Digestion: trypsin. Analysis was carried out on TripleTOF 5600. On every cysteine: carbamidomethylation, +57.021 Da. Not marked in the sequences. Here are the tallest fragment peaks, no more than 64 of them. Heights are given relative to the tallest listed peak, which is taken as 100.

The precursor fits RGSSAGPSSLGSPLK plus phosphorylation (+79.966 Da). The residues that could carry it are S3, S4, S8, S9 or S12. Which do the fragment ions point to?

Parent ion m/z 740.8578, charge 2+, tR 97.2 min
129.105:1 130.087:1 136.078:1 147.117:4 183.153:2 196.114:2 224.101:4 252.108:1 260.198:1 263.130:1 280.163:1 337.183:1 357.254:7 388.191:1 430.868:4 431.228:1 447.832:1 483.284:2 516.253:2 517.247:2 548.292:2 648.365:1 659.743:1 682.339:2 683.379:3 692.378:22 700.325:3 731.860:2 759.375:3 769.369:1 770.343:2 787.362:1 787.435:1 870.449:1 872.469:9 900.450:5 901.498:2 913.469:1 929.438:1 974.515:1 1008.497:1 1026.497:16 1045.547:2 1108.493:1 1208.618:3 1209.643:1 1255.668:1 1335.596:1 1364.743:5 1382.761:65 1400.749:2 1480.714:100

It is S12, and not S9, that fits b(9) at 787.362 and b(10) at 900.450. Ion(s) b(8) at 700.325, b(9) at 787.362 and b(10) at 900.450: match for S12, no match for S8. b(6) at 516.253, b(8) at 700.325 and b(10) at 900.450 can be matched with the modification on S12, but not with it on S4. The peptide is RGSSAGPSSLGS(ph)PLK; the site is S12.

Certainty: 99%
Annotation: 130.087 y(1)-NH3; 260.198 y(2); 357.254 y(3); 388.191 b(4); 483.284 y(5)-H3PO4; 516.253 b(6); 682.339 b(8)-H2O; 700.325 b(8); 731.860 precursor-H2O^2+; 759.375 a(9); 769.369 b(9)-H2O; 770.343 b(9)-NH3; 787.362 b(9); 900.450 b(10); 1026.497 b(12)-H3PO4; 1480.714 precursor